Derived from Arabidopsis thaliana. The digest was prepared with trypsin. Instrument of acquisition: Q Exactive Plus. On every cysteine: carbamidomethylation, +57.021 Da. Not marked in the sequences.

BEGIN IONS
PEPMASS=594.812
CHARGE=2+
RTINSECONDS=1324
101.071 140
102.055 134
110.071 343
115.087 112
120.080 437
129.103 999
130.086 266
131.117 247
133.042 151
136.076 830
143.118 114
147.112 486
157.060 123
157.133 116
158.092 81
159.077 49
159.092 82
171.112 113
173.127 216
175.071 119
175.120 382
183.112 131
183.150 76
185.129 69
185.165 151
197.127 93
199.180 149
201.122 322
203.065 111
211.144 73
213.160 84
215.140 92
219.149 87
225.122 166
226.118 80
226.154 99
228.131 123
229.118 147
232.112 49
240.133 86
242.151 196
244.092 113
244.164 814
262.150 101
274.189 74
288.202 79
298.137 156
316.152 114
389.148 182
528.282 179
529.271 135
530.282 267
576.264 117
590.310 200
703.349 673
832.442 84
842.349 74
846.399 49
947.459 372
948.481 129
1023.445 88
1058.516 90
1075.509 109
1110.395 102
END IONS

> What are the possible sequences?
IQDEISNLEK
Conf.: almost certain
Lower-ranked matches: n/a

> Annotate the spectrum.
imm. Q (101.071), imm. E (102.055), y1-18 (129.103), y1-17 (130.086), y1 (147.112), b2-17 (225.122), b2 (242.151), y9-18(2+) (529.271), y5 (590.310), y7 (832.442), y8 (947.459), y9-17 (1058.516), y9 (1075.509)